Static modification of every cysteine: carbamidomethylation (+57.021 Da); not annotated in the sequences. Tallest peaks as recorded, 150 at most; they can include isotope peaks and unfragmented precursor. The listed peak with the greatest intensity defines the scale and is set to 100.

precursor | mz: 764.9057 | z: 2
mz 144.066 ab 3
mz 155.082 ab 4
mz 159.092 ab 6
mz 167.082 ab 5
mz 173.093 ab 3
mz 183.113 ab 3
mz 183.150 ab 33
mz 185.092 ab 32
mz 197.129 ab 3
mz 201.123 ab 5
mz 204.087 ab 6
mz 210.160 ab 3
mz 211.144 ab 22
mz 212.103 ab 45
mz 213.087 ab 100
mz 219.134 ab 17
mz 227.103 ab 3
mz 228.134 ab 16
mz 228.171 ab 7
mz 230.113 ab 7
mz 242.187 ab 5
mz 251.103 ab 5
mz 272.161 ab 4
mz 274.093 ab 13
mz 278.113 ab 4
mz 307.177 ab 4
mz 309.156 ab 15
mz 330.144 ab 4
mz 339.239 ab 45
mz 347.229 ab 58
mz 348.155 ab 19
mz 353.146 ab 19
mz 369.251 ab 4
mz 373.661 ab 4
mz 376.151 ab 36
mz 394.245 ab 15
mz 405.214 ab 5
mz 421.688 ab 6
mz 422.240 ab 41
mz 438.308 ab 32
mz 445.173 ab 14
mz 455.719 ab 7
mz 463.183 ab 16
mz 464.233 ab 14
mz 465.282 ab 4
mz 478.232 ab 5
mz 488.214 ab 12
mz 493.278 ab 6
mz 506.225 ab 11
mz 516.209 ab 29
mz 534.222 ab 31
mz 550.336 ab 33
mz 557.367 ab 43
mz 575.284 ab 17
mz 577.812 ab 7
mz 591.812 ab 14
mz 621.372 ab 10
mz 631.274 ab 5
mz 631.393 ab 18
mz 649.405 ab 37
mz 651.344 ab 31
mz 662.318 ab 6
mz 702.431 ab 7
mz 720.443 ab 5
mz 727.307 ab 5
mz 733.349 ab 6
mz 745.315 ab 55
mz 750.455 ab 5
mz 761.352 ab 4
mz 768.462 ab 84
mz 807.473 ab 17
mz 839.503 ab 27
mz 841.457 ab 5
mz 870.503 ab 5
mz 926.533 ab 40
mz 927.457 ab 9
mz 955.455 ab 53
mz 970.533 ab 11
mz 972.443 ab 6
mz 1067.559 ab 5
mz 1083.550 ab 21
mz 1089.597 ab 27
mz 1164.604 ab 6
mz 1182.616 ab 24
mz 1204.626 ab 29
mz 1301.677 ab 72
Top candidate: GGLPDYSAPNPIKVT
Est. probability: 99%
PTMs: none; Molecular formula: C69H109N17O22; Theoretical neutral mass: 1527.7933 Da; Mass error: +2.3 ppm; Bonds covered: 9 of 14; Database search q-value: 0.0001; Protein match: Extracellular sulfatase Sulf-2 (Sulf2, Q8CFG0); Protein positions: 591-605; Precursor neutral mass: 1527.797 Da; Order taken from the database: G1-L3, P9-N10, P11-I12, V14-T15
Labelled peaks: 201.12 [y2-H2O], 219.13 [y2], 228.13 [b3], 307.18 [b4-H2O], 309.16 [internal-PNP], 339.24 [internal-PIK], 347.23 [y3], 376.15 [internal-PDY], 422.24 [internal-PNPI], 438.31 [internal-PIKV], 463.18 [internal-PDYS], 534.22 [internal-PDYSA], 550.34 [internal-PNPIK], 557.37 [y5], 631.27 [internal-PDYSAP], 649.41 [internal-PNPIKV], 651.34 [y12²⁺], 733.35 [a8], 750.46 [y7-H2O], 761.35 [b8], 768.46 [y7], 839.50 [y8], 926.53 [y9], 972.44 [b10], 1089.60 [y10], 1204.63 [y11], 1301.68 [y12]

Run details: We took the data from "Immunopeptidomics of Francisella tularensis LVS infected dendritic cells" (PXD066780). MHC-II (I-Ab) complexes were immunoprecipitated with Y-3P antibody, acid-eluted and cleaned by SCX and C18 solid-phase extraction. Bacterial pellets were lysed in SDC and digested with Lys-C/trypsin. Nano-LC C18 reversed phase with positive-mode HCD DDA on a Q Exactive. No protease was used to prepare these peptides. Recorded on Q Exactive.